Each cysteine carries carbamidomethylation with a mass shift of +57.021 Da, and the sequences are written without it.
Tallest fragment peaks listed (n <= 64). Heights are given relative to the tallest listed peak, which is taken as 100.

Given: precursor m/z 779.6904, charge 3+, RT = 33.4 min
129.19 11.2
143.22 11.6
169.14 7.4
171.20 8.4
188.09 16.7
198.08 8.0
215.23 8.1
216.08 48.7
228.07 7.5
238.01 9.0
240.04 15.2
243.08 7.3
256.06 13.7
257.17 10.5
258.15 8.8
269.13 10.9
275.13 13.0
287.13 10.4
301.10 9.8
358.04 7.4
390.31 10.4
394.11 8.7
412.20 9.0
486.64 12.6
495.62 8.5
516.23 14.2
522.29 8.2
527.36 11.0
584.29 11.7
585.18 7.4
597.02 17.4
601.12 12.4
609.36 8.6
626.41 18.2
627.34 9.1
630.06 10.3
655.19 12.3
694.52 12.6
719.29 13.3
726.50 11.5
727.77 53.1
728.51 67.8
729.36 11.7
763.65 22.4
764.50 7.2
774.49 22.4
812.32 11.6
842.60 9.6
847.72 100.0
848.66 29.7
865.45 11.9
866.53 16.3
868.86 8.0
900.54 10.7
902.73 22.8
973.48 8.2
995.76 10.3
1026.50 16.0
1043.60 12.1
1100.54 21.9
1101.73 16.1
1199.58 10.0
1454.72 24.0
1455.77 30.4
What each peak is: y2 at 275.13; y3 at 390.31; y4 at 527.36; y5 at 584.29; y7 at 726.50; y10 at 1043.60; y10++ at 522.29; y11 at 1100.54; y12 at 1199.58; y15 at 1454.72; y15++ at 727.77; y16++ at 763.65; y18++ at 847.72; b2 at 216.08; b3 at 287.13; b6 at 516.23; b9 at 812.32; b2-H2O at 198.08; b3-H2O at 269.13; b10-H2O at 865.45; a2 at 188.09; y11 isotope at 1101.73
Call: NTAGGDQPAAPGTVGAMN(+0.98)AAGHDQK [0.95]
Modified residues: deamidation on N18
Mass error: +1.8 ppm
Share of listed intensity explained: 45%
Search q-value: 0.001
From protein: Exopolysaccharide production protein YjbE (BK022_15175, A0A1S1P7Y3)
Protein positions: 94-118
Observed mass: 2336.049 Da
Residues whose order the peaks leave open: N1-T2, G4-D6, P8-A9, P11-T13, A16-N18, Q24-K25

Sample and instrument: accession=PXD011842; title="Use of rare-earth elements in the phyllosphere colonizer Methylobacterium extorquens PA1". The origin of the sample is Methylorubrum extorquens PA1. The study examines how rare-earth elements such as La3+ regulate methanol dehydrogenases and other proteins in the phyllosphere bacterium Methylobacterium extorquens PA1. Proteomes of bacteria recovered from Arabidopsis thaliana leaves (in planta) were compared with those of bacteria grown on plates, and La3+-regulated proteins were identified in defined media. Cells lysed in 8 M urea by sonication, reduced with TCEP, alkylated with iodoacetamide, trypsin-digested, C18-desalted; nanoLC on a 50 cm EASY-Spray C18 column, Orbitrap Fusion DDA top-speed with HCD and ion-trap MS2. Sample conditions: strain: PA1; material: bacterial cells; setting: in planta (Arabidopsis thaliana phyllosphere). Protease used: trypsin. Instrument: Orbitrap Fusion (fragmentation by HCD). Fragment masses are of low resolution, good to about 0.5 m/z.